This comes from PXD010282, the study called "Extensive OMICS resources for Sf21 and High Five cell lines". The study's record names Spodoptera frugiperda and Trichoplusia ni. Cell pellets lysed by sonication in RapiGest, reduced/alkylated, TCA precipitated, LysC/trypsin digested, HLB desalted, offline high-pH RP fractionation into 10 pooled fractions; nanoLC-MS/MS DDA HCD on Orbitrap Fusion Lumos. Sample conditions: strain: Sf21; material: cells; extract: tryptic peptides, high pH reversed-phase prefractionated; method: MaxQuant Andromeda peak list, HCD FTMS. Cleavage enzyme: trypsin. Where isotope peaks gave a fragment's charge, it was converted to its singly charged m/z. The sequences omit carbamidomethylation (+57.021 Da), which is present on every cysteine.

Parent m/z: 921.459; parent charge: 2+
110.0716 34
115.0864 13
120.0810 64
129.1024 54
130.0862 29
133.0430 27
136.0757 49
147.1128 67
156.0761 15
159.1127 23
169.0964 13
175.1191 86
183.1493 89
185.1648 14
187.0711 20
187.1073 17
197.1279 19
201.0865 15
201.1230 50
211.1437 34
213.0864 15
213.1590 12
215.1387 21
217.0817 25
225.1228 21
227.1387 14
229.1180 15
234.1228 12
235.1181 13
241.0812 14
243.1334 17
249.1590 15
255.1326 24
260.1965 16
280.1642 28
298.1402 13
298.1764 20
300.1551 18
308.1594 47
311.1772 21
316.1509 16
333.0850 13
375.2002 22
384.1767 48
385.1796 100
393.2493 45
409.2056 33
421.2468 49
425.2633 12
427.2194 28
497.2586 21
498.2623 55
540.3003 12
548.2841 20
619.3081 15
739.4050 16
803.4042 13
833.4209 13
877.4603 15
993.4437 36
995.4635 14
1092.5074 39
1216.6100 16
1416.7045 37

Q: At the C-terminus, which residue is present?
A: Lysine, K.

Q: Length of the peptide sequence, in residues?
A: Peptide length = 16 residues.

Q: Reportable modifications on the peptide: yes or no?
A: Yes, it has cyclisation to pyroglutamate on the N-terminus.

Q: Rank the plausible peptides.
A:
- (pyro)-QVPISEIVCGDICQIK | 99%

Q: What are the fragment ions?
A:
129.10	y1-H2O
130.09	y1-NH3
133.04	immonium C(cam)
147.11	y1
260.20	y2
280.16	a3
308.16	b3
393.25	a4
421.25	b4
548.28	y4
619.31	b6-H2O
833.42	y7
993.44	y8
1092.51	y9

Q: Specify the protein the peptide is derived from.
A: Calcium-transporting ATPase (LOC118280605, A0A9R0DYN2, Spodoptera frugiperda), residues 329 to 344 (not unique: other genes encoding it, 1).